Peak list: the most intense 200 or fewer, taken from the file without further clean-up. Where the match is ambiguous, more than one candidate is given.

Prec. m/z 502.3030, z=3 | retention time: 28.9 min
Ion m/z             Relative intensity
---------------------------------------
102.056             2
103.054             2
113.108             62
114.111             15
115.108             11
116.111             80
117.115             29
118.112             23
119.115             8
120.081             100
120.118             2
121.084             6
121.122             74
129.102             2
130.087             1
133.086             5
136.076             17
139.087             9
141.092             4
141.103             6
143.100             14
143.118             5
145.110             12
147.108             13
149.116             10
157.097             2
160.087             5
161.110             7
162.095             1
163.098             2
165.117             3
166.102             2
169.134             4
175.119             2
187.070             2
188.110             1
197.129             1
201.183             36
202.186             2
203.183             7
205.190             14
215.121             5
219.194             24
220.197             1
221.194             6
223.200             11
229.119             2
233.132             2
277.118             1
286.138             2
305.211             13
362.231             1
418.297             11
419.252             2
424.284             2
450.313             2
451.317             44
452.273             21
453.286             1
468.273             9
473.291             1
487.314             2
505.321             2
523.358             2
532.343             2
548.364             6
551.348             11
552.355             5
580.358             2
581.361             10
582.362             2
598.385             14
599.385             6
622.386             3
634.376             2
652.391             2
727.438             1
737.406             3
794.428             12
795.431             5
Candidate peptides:
  [iTRAQ8plex]-FVADGIFK[iTRAQ8plex] 0.99
Elemental formula: C58[13C]14H113N15[15N]2O17
Calculated mass: 1503.8911 Da
Precursor error: -2.6 ppm
Backbone bonds with an ion: 7 of 7
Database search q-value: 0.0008
Species: Acanthochromis polyacanthus
Neutral mass: 1503.887 Da
Residues the ladder does not order: none
Assigned peaks: y1 = 451.317, y2 = 598.385, b1 = 452.273, b2 = 551.348, b3 = 622.386, b4 = 737.406, b5 = 794.428, y2-NH3 = 581.361, a1 = 424.284, a2 = 523.358, internal-VAD = 286.138, whole tag = 305.211, reporter = 113.108, reporter = 114.111, reporter = 115.108, reporter = 116.111, reporter = 117.115, reporter = 118.112, reporter = 119.115, reporter = 120.118, reporter = 121.122, b2 iso1 = 552.355, y2-NH3 iso1 = 582.362, y2 iso1 = 599.385, b5 iso1 = 795.431

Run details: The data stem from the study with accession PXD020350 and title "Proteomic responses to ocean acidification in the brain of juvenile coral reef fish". Organism: Acanthochromis polyacanthus. Recorded for this sample: material: whole brain; time: juvenile, 5 weeks old; extract: protein, tryptic peptides, SCX fractionated; mixed channels: control and elevated CO2 (short-term, long-term, inter-generational) for sensitive and tolerant parental phenotypes. The proteins underwent trypsin digestion. MS/MS acquired on Q Exactive HF.